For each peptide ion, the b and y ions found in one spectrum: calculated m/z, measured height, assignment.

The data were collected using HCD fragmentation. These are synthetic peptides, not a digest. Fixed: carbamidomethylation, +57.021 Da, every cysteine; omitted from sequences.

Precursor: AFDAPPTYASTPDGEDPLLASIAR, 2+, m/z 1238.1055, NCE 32
- 175.119 (9) [y1]
- 219.113 (8) [b2]
- 246.156 (7) [y2]
- 334.140 (39) [b3]
- 359.240 (4) [y3]
- 405.177 (8) [b4]
- 446.272 (14) [y4]
- 517.309 (15) [y5]
- 599.282 (8) [b6]
- 630.393 (7) [y6]
- 677.354 (4) [y13^2]
- 700.330 (14) [b7]
- 840.530 (99) [y8]
- 863.393 (11) [b8]
- 934.430 (4) [b9]
- 955.557 (8) [y9]
- 987.494 (3) [y19^2]
- 1021.463 (1) [b10]
- 1036.021 (100) [y20^2]
- 1122.510 (1) [b11]
- 1141.621 (23) [y11]
- 1256.648 (3) [y12]
- 1353.701 (51) [y13]
- 1454.749 (9) [y14]
- 1541.781 (19) [y15]
- 1612.818 (19) [y16]
- 1775.881 (4) [y17]
- 1973.981 (5) [y19]

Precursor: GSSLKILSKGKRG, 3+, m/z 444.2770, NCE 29
- 145.061 (22) [b2]
- 209.132 (6) [y4^2]
- 273.180 (11) [y5^2]
- 316.696 (17) [y6^2]
- 373.238 (11) [y7^2]
- 417.257 (72) [y4]
- 429.780 (33) [y8^2]
- 493.827 (72) [y9^2]
- 545.352 (17) [y5]
- 550.369 (50) [y10^2]
- 586.356 (22) [b6]
- 593.885 (100) [y11^2]
- 632.384 (33) [y6]
- 699.440 (6) [b7]
- 745.468 (17) [y7]
- 858.552 (11) [y8]

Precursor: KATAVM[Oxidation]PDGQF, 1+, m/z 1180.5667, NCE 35
- 166.086 (6) [y1]
- 200.139 (8) [b2]
- 294.145 (4) [y2]
- 301.187 (6) [b3]
- 351.166 (4) [y3]
- 372.224 (15) [b4]
- 471.293 (43) [b5]
- 563.246 (100) [y5]
- 618.328 (53) [b6]
- 710.281 (24) [y6]
- 830.408 (16) [b8]
- 887.429 (3) [b9]
- 981.435 (2) [y9]
- 1015.488 (11) [b10]

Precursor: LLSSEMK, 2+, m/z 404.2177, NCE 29
- 147.113 (14) [y1]
- 227.175 (13) [b2]
- 278.153 (31) [y2]
- 407.196 (3) [y3]
- 494.228 (8) [y4]
- 581.260 (100) [y5]
- 694.344 (35) [y6]

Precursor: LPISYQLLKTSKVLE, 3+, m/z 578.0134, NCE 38
- 148.060 (45) [y1]
- 211.144 (100) [b2]
- 261.145 (80) [y2]
- 324.228 (6) [b3]
- 360.213 (3) [y3]
- 402.745 (6) [y7^2]
- 411.260 (5) [b4]
- 459.287 (3) [y8^2]
- 488.308 (12) [y4]
- 515.829 (3) [y9^2]
- 574.324 (3) [b5]
- 575.340 (26) [y5]
- 579.858 (9) [y10^2]
- 622.866 (6) [b11^2]
- 661.390 (13) [y11^2]
- 676.388 (29) [y6]
- 686.914 (4) [b12^2]
- 702.382 (32) [b6]
- 704.906 (54) [y12^2]
- 736.448 (8) [b13^2]
- 761.448 (25) [y13^2]
- 804.483 (51) [y7]
- 809.974 (8) [y14^2]
- 815.466 (8) [b7]
- 917.567 (23) [y8]
- 1030.651 (18) [y9]
- 1158.709 (5) [y10]
- 1244.725 (4) [b11]
- 1321.773 (3) [y11]
- 1408.805 (4) [y12]

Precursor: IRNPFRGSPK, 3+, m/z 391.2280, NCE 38
- 147.113 (100) [y1]
- 244.166 (35) [y2]
- 270.192 (24) [b2]
- 384.235 (57) [b3]
- 392.732 (31) [b6^2]
- 394.724 (14) [y7^2]
- 421.243 (26) [b7^2]
- 464.759 (52) [b8^2]
- 513.286 (8) [b9^2]
- 628.357 (18) [b5]

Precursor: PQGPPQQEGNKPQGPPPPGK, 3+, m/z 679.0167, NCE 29
- 147.113 (4) [y1]
- 204.134 (2) [y2]
- 226.119 (53) [b2]
- 283.140 (22) [b3]
- 301.187 (14) [y3]
- 380.193 (6) [b4]
- 398.240 (15) [y4]
- 437.743 (15) [y9^2]
- 477.246 (2) [b5]
- 495.293 (8) [y5]
- 501.790 (3) [y10^2]
- 587.322 (9) [y12^2]
- 592.345 (11) [y6]
- 605.304 (7) [b6]
- 649.367 (11) [y7]
- 651.844 (4) [y13^2]
- 715.873 (5) [y14^2]
- 722.352 (14) [b14^2]
- 733.363 (5) [b7]
- 770.879 (2) [b15^2]
- 777.425 (2) [y8]
- 779.902 (2) [y15^2]
- 819.405 (3) [b16^2]
- 828.429 (18) [y16^2]
- 862.405 (8) [b8]
- 867.932 (4) [b17^2]
- 874.478 (30) [y9]
- 876.955 (33) [y17^2]
- 905.466 (100) [y18^2]
- 919.427 (2) [b9]
- 944.969 (2) [b19^2]
- 969.495 (6) [y19^2]
- 1002.573 (2) [y10]
- 1033.470 (6) [b10]
- 1161.565 (5) [b11]
- 1173.637 (4) [y12]
- 1302.680 (2) [y13]
- 1655.850 (1) [y16]

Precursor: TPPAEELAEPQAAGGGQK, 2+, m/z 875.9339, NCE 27
- 147.113 (2) [y1]
- 199.108 (26) [b2]
- 296.160 (5) [b3]
- 332.193 (2) [y3]
- 367.198 (8) [b4]
- 389.214 (3) [y4]
- 446.236 (14) [y5]
- 496.240 (13) [b5]
- 517.273 (9) [y6]
- 588.310 (8) [y7]
- 625.283 (14) [b6]
- 716.369 (2) [y8]
- 738.367 (21) [b7]
- 776.884 (30) [y16^2]
- 809.404 (19) [b8]
- 813.421 (98) [y9]
- 825.410 (100) [y17^2]
- 938.447 (33) [b9]
- 942.464 (34) [y10]
- 1013.501 (44) [y11]
- 1126.585 (20) [y12]
- 1163.558 (2) [b11]
- 1234.595 (2) [b12]
- 1255.628 (16) [y13]
- 1305.632 (2) [b13]
- 1384.670 (10) [y14]
- 1455.707 (6) [y15]
- 1552.760 (49) [y16]

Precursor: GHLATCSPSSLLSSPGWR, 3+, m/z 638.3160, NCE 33
- 175.119 (12) [y1]
- 195.088 (12) [b2]
- 258.140 (7) [y4^2]
- 308.172 (10) [b3]
- 364.163 (3) [b7^2]
- 379.209 (8) [b4]
- 412.690 (2) [b8^2]
- 480.257 (6) [b5]
- 515.273 (35) [y4]
- 602.305 (28) [y5]
- 640.287 (6) [b6]
- 689.337 (100) [y6]
- 727.319 (28) [b7]
- 802.421 (52) [y7]
- 911.404 (2) [b9]
- 915.505 (10) [y8]
- 998.436 (12) [b10]
- 1002.537 (8) [y9]
- 1089.569 (5) [y10]
- 1111.520 (10) [b11]
- 1186.621 (3) [y11]

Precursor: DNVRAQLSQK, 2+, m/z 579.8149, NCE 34
- 147.113 (100) [y1]
- 230.077 (56) [b2]
- 275.171 (32) [y2]
- 278.646 (3) [b5^2]
- 329.146 (8) [b3]
- 342.675 (26) [b6^2]
- 362.203 (69) [y3]
- 399.217 (14) [b7^2]
- 415.746 (2) [y7^2]
- 442.733 (16) [b8^2]
- 465.280 (7) [y8^2]
- 475.287 (21) [y4]
- 485.247 (24) [b4]
- 506.762 (3) [b9^2]
- 522.301 (84) [y9^2]
- 556.284 (18) [b5]
- 603.346 (5) [y5]
- 674.383 (13) [y6]
- 684.342 (84) [b6]
- 797.426 (81) [b7]
- 830.484 (9) [y7]
- 884.458 (90) [b8]
- 929.553 (4) [y8]
- 1012.517 (59) [b9]